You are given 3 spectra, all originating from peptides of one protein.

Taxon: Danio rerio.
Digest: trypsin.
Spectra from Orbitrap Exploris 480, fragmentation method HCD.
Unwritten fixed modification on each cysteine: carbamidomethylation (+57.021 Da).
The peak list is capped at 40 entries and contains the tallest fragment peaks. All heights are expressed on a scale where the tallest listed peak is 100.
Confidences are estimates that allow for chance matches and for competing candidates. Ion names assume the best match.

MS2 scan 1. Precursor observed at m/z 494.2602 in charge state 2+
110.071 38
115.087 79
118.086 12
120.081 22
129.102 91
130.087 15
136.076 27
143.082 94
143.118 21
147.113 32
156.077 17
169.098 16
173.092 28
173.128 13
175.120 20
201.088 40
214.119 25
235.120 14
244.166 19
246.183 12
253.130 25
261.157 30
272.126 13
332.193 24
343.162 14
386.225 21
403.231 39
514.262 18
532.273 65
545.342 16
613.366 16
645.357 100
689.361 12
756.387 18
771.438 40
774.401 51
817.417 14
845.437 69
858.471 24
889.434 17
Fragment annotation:
115.087,a2
129.102,y1-18
130.087,y1-17
143.082,b2
147.113,y1
173.092,int(AE-28)
201.088,int(AE)
214.119,b3
261.157,y3
272.126,int(AAE)
332.193,y4
343.162,b4
403.231,y5
514.262,y6-18
532.273,y6
645.357,y7
756.387,y8-18
774.401,y8
845.437,y9
Shortlist:
1) AAAEIEAAGGK | 0.99

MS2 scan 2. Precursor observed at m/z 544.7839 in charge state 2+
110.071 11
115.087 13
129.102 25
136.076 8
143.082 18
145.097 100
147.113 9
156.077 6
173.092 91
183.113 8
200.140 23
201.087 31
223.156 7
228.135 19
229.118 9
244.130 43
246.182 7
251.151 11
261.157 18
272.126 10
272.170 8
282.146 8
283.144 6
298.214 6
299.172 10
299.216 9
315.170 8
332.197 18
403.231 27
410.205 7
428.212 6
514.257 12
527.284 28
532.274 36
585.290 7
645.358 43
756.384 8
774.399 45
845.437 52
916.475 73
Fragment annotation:
115.087,int(AA-28)
129.102,y1-18
143.082,int(AA)
145.097,a2
147.113,y1
173.092,b2
201.087,int(AE)
244.130,b3
261.157,y3
272.126,int(AAE)
315.170,b4
332.197,y4
403.231,y5
532.274,y6
645.358,y7
756.384,y8-18
774.399,y8
845.437,y9
916.475,y10
Shortlist:
1) TAAAEIEAAGGK | 0.99

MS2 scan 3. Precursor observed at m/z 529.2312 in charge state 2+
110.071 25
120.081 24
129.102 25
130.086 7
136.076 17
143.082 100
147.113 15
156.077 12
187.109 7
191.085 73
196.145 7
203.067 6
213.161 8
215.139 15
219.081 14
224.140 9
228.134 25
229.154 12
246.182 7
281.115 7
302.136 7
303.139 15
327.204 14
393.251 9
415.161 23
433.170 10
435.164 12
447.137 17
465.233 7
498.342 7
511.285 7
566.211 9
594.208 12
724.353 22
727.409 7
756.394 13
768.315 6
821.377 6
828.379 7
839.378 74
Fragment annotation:
120.081,immonium F
129.102,y1-18
130.086,y1-17
147.113,y1
191.085,a2
219.081,b2
229.154,y2-17
246.182,y2
393.251,y3
447.137,int(DSED)
724.353,y6
821.377,y7-18
839.378,y7
Shortlist:
1) SMDSEDFVK | 0.99

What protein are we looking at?
Hydroxysteroid dehydrogenase-like protein 2 (hsdl2, Q6P5L8).

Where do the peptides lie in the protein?
TAAAEIEAAGGK (56-67), AAAEIEAAGGK (57-67), SMDSEDFVK (367-375).

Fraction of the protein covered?
Coverage: 21 of 415 residues, 5%.